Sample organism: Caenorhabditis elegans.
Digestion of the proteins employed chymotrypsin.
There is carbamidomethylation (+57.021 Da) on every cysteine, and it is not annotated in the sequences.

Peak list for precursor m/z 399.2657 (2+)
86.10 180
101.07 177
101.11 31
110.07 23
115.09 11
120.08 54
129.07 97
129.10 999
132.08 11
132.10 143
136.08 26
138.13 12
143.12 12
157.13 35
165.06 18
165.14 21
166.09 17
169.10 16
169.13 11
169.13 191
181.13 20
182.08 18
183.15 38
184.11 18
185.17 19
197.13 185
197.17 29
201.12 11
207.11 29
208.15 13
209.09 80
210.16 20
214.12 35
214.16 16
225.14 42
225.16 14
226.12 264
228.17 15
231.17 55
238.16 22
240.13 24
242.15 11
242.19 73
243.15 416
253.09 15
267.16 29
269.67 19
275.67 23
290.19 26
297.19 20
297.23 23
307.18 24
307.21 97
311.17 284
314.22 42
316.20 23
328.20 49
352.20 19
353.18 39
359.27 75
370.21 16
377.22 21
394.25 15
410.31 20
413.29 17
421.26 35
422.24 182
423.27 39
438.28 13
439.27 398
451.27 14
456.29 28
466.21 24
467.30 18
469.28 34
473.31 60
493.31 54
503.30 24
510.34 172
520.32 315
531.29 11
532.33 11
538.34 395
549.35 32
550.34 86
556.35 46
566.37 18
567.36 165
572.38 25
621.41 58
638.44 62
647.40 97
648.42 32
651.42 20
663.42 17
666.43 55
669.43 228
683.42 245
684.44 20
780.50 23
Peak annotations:
  132.10 y1
  231.17 y2
  359.27 y3
  473.31 y4
  572.38 y5
  669.43 y6
  439.27 b4
  567.36 b5
  666.43 b6
  208.15 b2-18
  307.21 b3-18
  421.26 b4-18
  422.24 b4-17
  549.35 b5-18
  550.34 b5-17
  275.67 b5-17^2+
  648.42 b6-18
  101.11 a1
  297.23 a3
  638.44 a6
  311.17 int(PVN)
  538.34 int(PVNKV)
  86.10 immonium L/I
Assignment: KPVNKVL, confident
Chemical formula: C37H68N10O9 | Bond coverage: 6 of 6 | From protein: Glutamate dehydrogenase (gdh-1, Q23621) | Residues: 88-94 | Measured neutral mass: 796.517 Da | Cleavage: one end was not made by the enzyme | Stretches of unproven order: none